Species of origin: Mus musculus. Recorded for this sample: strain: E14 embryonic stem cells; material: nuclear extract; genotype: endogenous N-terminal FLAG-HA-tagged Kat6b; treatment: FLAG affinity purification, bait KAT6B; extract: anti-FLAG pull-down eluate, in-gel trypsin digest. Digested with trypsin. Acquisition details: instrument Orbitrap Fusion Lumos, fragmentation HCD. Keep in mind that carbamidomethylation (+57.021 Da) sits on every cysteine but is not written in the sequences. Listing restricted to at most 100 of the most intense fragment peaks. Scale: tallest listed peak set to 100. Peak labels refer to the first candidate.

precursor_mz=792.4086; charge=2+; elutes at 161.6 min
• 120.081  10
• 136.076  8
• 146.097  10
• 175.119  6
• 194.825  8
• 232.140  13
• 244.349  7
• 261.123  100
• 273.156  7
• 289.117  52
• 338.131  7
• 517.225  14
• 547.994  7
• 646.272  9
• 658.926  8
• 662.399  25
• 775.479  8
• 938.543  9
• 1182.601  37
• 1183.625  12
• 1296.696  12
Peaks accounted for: 175.119 y1, 232.140 y2, 662.399 y6, 775.479 y7, 938.543 y8, 1182.601 y10, 289.117 b2, 517.225 b4, 646.272 b5, 261.123 a2, 120.081 immonium F, 136.076 immonium Y
Candidate peptides:
1. (+26.02)-DFLDEYIFLAVGR: 85%
Modifications: an acetaldehyde adduct on the N-terminus
Monoisotopic mass: 1582.8031 Da
Observed mass: 1582.803 Da
Order not shown by the fragments: D1-F2, F8-V11